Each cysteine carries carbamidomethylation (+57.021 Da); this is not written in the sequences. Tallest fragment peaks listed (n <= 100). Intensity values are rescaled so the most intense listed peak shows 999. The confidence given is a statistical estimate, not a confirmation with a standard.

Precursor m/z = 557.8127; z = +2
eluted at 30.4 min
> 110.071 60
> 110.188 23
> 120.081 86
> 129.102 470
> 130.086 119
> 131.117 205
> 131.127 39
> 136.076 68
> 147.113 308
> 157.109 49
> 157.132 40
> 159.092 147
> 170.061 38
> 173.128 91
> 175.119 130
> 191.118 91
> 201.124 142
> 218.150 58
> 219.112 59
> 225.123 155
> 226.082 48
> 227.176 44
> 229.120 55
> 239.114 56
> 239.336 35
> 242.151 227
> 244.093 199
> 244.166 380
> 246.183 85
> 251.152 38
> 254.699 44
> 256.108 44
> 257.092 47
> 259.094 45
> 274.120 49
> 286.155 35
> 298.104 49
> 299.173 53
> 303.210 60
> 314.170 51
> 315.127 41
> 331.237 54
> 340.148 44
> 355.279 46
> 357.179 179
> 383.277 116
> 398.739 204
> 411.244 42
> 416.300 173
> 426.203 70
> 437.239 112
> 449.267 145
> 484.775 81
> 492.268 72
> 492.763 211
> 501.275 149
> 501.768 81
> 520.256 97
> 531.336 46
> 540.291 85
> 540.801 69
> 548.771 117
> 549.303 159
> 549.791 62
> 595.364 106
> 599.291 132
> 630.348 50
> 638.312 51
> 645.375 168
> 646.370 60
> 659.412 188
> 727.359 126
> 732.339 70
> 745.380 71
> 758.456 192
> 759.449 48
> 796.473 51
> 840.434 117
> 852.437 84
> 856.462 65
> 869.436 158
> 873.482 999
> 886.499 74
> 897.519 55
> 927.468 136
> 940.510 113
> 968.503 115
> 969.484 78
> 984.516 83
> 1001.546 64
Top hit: LQDLNDLRK, probability 99%
Mods: none | Molecular formula: C47H83N15O16 | Matched intensity: 42% | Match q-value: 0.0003 | From protein: Protein Hook homolog 1 (HOOK1, Q9UJC3) | Position in protein: 330-338 | Observed mass: 1113.611 Da | Residues the ladder does not order: none
Peak labels: 129.102 y1-18; 130.086 y1-17; 147.113 y1; 225.123 b2-17; 242.151 b2; 303.210 y2; 340.148 b3-17; 357.179 b3; 416.300 y3; 437.239 y7^2; 492.268 y8-18^2; 492.763 y8-17^2; 501.275 y8^2; 531.336 y4; 549.303 precursor-17^2; 645.375 y5; 758.456 y6; 856.462 y7-17; 873.482 y7; 968.503 b8; 984.516 y8-17; 1001.546 y8

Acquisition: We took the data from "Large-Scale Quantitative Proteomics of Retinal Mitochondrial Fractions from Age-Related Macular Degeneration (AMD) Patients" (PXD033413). This one is from Homo sapiens. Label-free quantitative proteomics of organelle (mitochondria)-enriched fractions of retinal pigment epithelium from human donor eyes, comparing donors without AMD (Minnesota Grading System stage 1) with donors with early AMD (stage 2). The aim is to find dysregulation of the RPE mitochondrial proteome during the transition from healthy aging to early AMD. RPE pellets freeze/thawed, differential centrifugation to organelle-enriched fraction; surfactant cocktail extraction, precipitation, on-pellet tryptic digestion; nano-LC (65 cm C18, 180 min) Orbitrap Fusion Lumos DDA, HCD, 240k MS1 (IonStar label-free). Conditions of this sample: material: retinal pigment epithelium, organelle-enriched fraction; clinical group: no AMD (Minnesota Grading System stage 1). Proteolysis: trypsin. The experiment used Orbitrap Fusion Lumos as its mass spectrometer.